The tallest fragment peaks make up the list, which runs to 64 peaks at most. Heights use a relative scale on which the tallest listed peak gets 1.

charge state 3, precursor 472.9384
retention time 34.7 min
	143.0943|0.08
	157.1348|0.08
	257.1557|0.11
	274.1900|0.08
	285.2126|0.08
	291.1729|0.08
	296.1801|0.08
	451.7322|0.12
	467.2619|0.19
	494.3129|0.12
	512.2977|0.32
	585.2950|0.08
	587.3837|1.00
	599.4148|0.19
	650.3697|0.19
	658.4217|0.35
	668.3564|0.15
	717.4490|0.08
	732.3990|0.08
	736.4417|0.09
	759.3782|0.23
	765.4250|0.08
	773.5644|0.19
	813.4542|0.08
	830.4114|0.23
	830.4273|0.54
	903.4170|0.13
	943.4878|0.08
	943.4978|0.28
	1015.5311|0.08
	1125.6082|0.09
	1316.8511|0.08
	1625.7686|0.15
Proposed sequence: KLAAQSC[Carbamidomethyl]ALSLVR - good
Molecular formula: C60H109N19O18S; Mass error: +1.1 ppm; Intensity explained: 44%; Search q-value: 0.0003; Protein: ATP-dependent RNA helicase A (Dhx9, O70133); Observed mass: 1415.793 Da
Interpreted peaks:
	143.0943|0.08 <?>
	157.1348|0.08 <?>
	257.1557|0.11 <?>
	274.1900|0.08 <?>
	285.2126|0.08 <?>
	291.1729|0.08 <b(6)-H2O^2>
	296.1801|0.08 <?>
	451.7322|0.12 <?>
	467.2619|0.19 <parent-NH3^3>
	494.3129|0.12 <?>
	512.2977|0.32 <?>
	585.2950|0.08 <?>
	587.3837|1.00 <y(5)>
	599.4148|0.19 <?>
	650.3697|0.19 <?>
	658.4217|0.35 <y(6)>
	668.3564|0.15 <?>
	717.4490|0.08 <?>
	732.3990|0.08 <?>
	736.4417|0.09 <?>
	759.3782|0.23 <b(7)>
	765.4250|0.08 <?>
	773.5644|0.19 <?>
	813.4542|0.08 <?>
	830.4114|0.23 <b(8)>
	830.4273|0.54 <?>
	903.4170|0.13 <?>
	943.4878|0.08 <?>
	943.4978|0.28 <b(9)>
	1015.5311|0.08 <y(9)-H2O>
	1125.6082|0.09 <b(11)-H2O>
	1316.8511|0.08 <?>
	1625.7686|0.15 <?>

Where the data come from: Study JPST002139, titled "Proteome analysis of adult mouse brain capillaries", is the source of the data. Species of origin: Mus musculus. The study sets up a method to isolate brain capillaries from a single mouse brain for proteomic analysis of the blood-brain barrier. This deposit holds the adult mouse data: brain capillary fractions and whole brain lysates, later compared with neonatal capillary fractions. Sample details: time: adult. Proteolysis: trypsin. Acquisition instrument: TripleTOF 5600.